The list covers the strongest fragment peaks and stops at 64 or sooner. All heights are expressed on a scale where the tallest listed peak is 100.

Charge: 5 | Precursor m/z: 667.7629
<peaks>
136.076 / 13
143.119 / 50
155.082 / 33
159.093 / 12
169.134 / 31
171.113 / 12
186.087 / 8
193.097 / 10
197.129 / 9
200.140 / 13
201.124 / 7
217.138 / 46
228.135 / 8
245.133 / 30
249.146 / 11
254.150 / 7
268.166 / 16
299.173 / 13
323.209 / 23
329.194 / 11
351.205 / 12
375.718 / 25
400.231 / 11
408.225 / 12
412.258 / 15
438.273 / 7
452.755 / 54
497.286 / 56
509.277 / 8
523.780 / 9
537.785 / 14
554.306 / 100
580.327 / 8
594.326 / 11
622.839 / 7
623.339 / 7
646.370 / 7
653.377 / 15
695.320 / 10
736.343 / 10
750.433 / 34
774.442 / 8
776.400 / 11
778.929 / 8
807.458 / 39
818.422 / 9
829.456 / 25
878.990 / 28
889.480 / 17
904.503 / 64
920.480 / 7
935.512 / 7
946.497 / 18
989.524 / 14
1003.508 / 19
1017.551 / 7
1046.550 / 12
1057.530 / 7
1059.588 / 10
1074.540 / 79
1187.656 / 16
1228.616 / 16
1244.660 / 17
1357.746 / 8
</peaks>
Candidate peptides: unknown
Measured neutral mass: 3333.778 Da

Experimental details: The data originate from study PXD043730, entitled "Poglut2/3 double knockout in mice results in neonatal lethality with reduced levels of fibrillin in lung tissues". The analysed material came from Mus musculus. Cleavage enzyme: trypsin. Instrument: Q Exactive, HCD.